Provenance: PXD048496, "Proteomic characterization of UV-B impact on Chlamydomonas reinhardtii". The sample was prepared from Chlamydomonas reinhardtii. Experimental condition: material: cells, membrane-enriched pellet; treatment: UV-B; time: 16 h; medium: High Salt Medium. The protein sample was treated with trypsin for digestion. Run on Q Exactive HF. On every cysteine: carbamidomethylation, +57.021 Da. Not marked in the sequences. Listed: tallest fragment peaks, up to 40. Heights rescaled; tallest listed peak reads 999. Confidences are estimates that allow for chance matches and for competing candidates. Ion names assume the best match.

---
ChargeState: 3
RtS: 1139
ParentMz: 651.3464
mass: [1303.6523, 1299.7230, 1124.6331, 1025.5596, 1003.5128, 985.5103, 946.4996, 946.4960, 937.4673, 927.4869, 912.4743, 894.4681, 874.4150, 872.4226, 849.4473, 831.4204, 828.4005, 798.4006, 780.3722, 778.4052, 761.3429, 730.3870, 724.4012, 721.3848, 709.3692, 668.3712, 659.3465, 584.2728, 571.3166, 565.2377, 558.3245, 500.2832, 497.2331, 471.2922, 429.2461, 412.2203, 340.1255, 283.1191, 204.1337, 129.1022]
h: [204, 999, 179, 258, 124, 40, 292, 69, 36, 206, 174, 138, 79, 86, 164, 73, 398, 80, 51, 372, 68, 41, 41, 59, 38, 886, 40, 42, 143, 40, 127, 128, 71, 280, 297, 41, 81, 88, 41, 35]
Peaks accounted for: 429.2461 = y4; 500.2832 = y5 +A; 571.3166 = y6 +A; 668.3712 = y7 +P; 828.4005 = y8 +C; 724.4012 = b7; 912.4743 = b9 +ST; 1025.5596 = b10 +L; 1124.6331 = b11 +V; 129.1022 = y1-H2O; 412.2203 = y4-NH3; 894.4681 = b9-H2O; 497.2331 = int. PDQGV
Plausible peptides:
  VKPDQGVSTLVCPAAPNAK	90%
Modifications: only the fixed ones
Calculated monoisotopic mass: 1951.0197 Da
Explained intensity: 42%
Bonds covered: 8 of 18
Protein's organism: Chlamydomonas reinhardtii